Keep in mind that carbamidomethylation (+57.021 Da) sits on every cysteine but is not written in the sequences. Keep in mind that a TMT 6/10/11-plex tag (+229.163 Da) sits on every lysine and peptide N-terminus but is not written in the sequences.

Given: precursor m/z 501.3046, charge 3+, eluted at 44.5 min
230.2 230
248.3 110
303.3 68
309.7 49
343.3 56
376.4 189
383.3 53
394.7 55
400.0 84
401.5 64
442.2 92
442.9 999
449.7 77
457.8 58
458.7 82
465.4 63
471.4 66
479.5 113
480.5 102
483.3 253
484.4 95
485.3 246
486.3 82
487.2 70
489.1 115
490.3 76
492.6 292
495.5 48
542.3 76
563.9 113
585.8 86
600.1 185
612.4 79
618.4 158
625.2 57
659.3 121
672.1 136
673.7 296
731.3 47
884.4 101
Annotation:
| m/z | ion |
|---|---|
| 376.4 | y1 +K |
| 489.1 | y2 +L |
| 618.4 | y3 +E |
| 309.7 | y3^2 |
| 600.1 | b4 |
| 884.4 | b7 +GIN |
| 442.9 | b7^2 |
| 495.5 | precursor-18^3 |
Best candidate: EALGGINELK
Probability: 90%
Competing matches: QAVENIELK [5%]
Calculated mass: 1500.8917 Da | Error: +0.2 ppm | Cleavages seen: 4 of 9 | Measured neutral mass: 1500.892 Da | Residues the ladder does not order: E1-G4, G5-N7

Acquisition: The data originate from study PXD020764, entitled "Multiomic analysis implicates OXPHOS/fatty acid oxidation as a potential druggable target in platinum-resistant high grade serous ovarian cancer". Taxonomy: Homo sapiens. Sample conditions: material: cells; health: high grade serous ovarian cancer; extract: acetyl-lysine peptide enrichment (acetylome); multiplexed conditions: cell line pairs (platinum-sensitive and resistant), carboplatin 8 h, 24 h or vehicle, plus bridge channel. The proteins were cleaved with trypsin. Mass spectrometer Orbitrap Fusion, fragmentation CID. Fragment masses are of low resolution, good to about 0.5 m/z.